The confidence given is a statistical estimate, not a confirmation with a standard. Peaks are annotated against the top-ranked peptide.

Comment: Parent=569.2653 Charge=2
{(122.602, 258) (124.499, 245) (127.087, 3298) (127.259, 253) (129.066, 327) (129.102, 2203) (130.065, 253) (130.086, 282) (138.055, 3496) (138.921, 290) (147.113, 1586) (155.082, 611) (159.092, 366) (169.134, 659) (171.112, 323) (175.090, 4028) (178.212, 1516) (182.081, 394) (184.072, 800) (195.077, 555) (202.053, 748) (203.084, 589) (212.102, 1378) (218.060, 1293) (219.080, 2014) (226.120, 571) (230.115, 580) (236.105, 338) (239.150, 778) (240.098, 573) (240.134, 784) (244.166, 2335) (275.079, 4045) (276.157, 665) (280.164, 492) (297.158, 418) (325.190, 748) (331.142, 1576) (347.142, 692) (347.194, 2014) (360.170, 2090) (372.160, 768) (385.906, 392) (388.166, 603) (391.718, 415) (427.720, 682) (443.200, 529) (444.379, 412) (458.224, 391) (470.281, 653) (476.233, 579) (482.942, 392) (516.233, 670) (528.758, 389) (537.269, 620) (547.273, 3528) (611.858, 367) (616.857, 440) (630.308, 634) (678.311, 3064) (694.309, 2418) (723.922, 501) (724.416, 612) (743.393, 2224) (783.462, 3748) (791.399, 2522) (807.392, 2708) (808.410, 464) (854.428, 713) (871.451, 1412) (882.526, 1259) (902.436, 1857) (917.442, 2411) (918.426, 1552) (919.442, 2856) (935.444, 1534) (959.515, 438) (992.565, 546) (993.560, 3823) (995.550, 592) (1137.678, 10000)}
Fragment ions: y1 (147.113), y2 (276.157), y3 (347.194), y4 (476.233), y5 (547.273), y6 (694.309), y7 (807.392), y8 (935.444), b2 (203.084), b3 (331.142), y1-H2O (129.102), y1-NH3 (130.086), y4-H2O (458.224), y6-CH4SO (630.308), y7-CH4SO (743.393), y8-CH4SO (871.451), y8-H2O (917.442), y8-NH3 (918.426), a2 (175.090), prec-CH4SO(2+) (537.269)
Peptide call: AMQLM[+15.9949]AEAEK
How sure: 90%
Alternatives: AM[+15.9949]QLMAEAEK [10%]
Same sequence; the site is what is uncertain.
PTMs: oxidation on M5
Mass error: -4.0 ppm
Bond coverage: 8 of 9
Residues whose order the peaks leave open: A1-M2

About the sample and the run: The study covers Spodoptera frugiperda and Trichoplusia ni. Conditions of this sample: strain: High Five; material: cells; extract: tryptic peptides, high pH reversed-phase prefractionated; method: MaxQuant Andromeda peak list, HCD FTMS. Peptides were generated by digestion with trypsin. These are deconvoluted peaks, so an ion of higher charge, the precursor included, can appear at its 1+ m/z.